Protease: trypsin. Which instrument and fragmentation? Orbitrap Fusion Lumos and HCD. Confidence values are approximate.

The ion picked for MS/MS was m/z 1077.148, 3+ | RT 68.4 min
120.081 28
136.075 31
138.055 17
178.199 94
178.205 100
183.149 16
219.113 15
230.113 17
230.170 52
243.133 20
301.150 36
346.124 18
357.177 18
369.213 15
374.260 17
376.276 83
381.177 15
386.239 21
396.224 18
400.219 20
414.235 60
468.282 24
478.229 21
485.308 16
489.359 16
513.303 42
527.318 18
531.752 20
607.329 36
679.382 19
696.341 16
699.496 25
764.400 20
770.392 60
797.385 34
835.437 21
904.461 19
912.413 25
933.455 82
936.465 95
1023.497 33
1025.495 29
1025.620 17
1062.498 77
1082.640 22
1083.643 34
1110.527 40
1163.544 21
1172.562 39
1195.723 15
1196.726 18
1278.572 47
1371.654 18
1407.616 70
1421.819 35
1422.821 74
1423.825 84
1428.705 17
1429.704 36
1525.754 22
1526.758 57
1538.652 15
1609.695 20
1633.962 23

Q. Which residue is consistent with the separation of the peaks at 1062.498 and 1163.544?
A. With a residue mass of 101.048, threonine (T) matches the gap of 101.046.

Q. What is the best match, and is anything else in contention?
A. [TMT6plex]-VYDYYETDEMAFAEYSSPC[Carbamidomethyl]STDK[TMT6plex] - 99%

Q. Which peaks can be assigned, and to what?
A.
  936.465 y6
  376.276 y1
  933.455 b5
  1062.498 b6
  1407.616 b9
  770.392 b4
  230.170 intact tag
  1278.572 b8
  1110.527 y8
  607.329 b3
  1023.497 y7
  136.075 imm Y
  120.081 imm F
  1163.544 b7
  1609.695 b11
  679.382 y4
  346.124 int. ETD
  1538.652 b10

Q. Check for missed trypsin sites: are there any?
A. Zero missed sites.

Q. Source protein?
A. Murinoglobulin-1 (Mug1, P28665), residues 1451 to 1473.

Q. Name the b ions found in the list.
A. b3, b4, b5, b6, b7, b8, b9, b10 and b11.

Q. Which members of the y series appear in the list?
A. y1, y4, y6, y7 and y8.